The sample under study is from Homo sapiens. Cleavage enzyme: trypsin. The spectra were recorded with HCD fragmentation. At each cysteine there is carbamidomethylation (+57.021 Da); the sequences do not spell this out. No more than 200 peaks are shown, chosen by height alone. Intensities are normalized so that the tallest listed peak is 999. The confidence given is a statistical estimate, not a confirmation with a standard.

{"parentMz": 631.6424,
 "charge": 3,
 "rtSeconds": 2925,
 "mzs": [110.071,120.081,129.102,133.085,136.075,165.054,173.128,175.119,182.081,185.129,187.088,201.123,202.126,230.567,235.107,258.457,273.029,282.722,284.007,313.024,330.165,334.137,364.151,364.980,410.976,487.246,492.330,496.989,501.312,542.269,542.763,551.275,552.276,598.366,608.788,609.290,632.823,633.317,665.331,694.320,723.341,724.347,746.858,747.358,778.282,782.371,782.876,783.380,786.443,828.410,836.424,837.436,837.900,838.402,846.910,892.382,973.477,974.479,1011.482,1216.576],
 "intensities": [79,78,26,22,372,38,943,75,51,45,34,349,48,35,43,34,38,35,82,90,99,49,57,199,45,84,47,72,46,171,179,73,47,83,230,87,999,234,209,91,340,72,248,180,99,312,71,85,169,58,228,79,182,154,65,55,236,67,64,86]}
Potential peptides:
1. SLEAYLN[+0.9840]QHLSGFGAER (95%)
Modified residues: deamidation on N7; Elemental formula: C83H125N23O28; From protein: Acyl-CoA dehydrogenase family member 11 (ACAD11, Q709F0); Organism: Homo sapiens; Residues whose order the peaks leave open: S1-L2, S11-E16
Interpreted peaks:
mz,ion
110.071,imm. H
120.081,imm. F
136.075,imm. Y
173.128,a2
175.119,y1
201.123,b2
202.126,b2 isotope
235.107,int(AY)
330.165,b3
364.151,int(EAY)
487.246,y9²⁺
542.269,y10-H2O²⁺
542.763,y10-NH3²⁺
551.275,y10²⁺
608.788,y11²⁺
609.290,y11²⁺ isotope
665.331,y12²⁺
723.341,y7
724.347,y7 isotope
746.858,y13²⁺
747.358,y13²⁺ isotope
782.371,y14²⁺
782.876,y14²⁺ isotope
783.380,y14²⁺ 2nd isotope
836.424,y8
837.900,y15-H2O²⁺
838.402,y15-H2O²⁺ isotope
846.910,y15²⁺
973.477,y9
974.479,y9 isotope
1216.576,y11